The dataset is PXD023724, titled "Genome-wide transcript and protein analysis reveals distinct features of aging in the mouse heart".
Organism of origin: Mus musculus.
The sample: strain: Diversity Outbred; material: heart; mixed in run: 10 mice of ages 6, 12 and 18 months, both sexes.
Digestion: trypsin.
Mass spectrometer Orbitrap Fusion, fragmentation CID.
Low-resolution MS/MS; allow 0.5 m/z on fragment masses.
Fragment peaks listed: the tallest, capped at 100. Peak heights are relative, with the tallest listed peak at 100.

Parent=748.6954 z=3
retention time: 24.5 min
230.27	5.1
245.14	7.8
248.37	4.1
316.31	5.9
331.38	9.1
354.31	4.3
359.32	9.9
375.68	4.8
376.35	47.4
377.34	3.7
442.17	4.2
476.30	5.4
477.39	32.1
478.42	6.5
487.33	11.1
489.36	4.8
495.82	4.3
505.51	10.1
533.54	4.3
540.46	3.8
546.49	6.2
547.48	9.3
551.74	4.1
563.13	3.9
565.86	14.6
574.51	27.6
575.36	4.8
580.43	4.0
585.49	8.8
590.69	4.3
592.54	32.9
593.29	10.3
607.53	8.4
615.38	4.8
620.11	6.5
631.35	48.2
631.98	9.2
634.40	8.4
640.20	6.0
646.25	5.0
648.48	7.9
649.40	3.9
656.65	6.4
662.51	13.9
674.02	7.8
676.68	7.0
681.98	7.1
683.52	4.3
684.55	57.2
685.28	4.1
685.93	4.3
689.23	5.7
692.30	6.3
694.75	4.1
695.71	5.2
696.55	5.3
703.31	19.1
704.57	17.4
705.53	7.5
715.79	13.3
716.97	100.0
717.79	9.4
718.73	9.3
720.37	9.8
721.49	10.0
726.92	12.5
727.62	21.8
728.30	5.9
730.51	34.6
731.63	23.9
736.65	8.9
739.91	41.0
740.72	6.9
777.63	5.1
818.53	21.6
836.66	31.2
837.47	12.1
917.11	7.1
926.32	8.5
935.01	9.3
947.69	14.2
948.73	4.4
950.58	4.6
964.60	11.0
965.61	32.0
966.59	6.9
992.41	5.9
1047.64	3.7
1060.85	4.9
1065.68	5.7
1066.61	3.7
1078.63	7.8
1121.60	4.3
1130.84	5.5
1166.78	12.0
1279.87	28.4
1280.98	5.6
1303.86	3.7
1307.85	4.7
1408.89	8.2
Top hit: [TMT6plex]-ESSESTNTTIEDEDTK[TMT6plex] (confident)
Bonds covered: 11 of 15
Observed mass: 2243.064 Da
Order not fixed by the main ion series: S2-E4, S5-N7
Interpreted peaks: 631.35 -> b10-H2O²⁺ | 376.35 -> y1 | 592.54 -> y3 | 477.39 -> y2 | 965.61 -> y6 | 836.66 -> y5 | 1279.87 -> b10 | 574.51 -> y3-H2O | 704.57 -> y4-NH3 | 947.69 -> y6-H2O or b7-NH3 | 662.51 -> b4 | 837.47 -> y5 isotope | 1166.78 -> b9 | 964.60 -> b7 | 505.51 -> a3 | 721.49 -> y4 | 359.32 -> b1 | 331.38 -> a1 | 926.32 -> b15-H2O²⁺ | 634.40 -> a4 | 1408.89 -> b11 | 1078.63 -> y7 | 705.53 -> y4-NH3 isotope | 966.59 -> y6 isotope | 478.42 -> y2 isotope | 1065.68 -> b8 | 575.36 -> y3-H2O isotope | 590.69 -> y8²⁺ | 377.34 -> y1 isotope | 1047.64 -> b8-H2O | 1066.61 -> b8 isotope